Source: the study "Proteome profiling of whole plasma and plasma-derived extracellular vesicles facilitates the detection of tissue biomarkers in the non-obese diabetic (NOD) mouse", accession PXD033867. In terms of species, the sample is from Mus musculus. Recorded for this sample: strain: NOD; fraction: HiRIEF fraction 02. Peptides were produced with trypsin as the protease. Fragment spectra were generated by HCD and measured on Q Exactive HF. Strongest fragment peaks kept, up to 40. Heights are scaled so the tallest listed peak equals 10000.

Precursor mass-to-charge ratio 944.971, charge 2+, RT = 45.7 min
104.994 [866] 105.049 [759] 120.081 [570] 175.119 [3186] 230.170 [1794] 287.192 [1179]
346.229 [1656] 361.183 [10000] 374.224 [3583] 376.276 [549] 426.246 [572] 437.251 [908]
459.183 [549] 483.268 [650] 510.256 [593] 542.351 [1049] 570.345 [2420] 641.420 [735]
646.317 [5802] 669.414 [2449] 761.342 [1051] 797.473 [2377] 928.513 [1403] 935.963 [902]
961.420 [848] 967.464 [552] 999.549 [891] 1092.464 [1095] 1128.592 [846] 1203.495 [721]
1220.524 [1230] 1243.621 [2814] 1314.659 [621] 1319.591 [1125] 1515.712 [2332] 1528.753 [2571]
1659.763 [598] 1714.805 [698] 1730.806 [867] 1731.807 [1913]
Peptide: (tmt)-GSPVVQMAEDAVDGER
Estimated probability: 0.99
Mods: a TMT 6/10/11-plex tag on the N-terminus
Monoisotopic mass: 1887.9199 Da
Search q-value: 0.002
Taxon: Mus musculus
Observed mass: 1887.927 Da
Specificity: one end was not made by the enzyme
Annotation:
y1	175.119
y3	361.183
y6	646.317
y7	761.342
y9	961.420
y10	1092.464
y11	1220.524
y12	1319.591
y14	1515.712
b1	287.192
b2	374.224
b4	570.345
b5	669.414
b6	797.473
b7	928.513
b8	999.549
b9	1128.592
b10	1243.621
b11	1314.659
b13	1528.753
b15	1714.805
y4-NH3	459.183
y11-NH3	1203.495
a2	346.229
a4	542.351
a5	641.420
precursor-H2O²⁺	935.963
tag ion	230.170